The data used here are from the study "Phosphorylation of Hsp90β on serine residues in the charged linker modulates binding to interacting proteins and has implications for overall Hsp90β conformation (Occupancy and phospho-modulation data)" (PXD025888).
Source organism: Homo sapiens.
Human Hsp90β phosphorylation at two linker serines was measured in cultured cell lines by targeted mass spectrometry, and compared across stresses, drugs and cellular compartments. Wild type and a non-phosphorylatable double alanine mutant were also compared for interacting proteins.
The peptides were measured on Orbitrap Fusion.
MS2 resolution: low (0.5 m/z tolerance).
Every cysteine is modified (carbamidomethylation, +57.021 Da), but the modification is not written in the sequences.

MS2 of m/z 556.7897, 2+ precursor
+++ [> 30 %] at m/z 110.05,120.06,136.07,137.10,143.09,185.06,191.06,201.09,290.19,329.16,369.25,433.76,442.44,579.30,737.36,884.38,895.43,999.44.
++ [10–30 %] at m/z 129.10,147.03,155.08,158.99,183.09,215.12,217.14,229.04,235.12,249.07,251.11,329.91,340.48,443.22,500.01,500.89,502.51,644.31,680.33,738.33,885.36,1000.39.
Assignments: 185.06 y1 +R[+10.0083], 329.16 y3 +SG, 579.30 y5 +HI, 290.19 y5^2, 680.33 y6 +T, 737.36 y7 +G, 369.25 y7^2, 884.38 y8 +F, 999.44 y9 +D, 229.04 b2 +ID, 201.09 a2, 110.05 H immonium, 120.06 F immonium, 738.33 y7 13C, 885.36 y8 13C, 1000.39 y9 13C
Best match: IDFGTHISGR[+10.0083]
ID confidence: confident
Other candidates: none in contention
Modified residues: a heavy SILAC label on R10
Theoretical neutral mass: 1111.5650 Da
Error: -0.1 ppm
Protein's organism: Homo sapiens
Precursor neutral mass: 1111.565 Da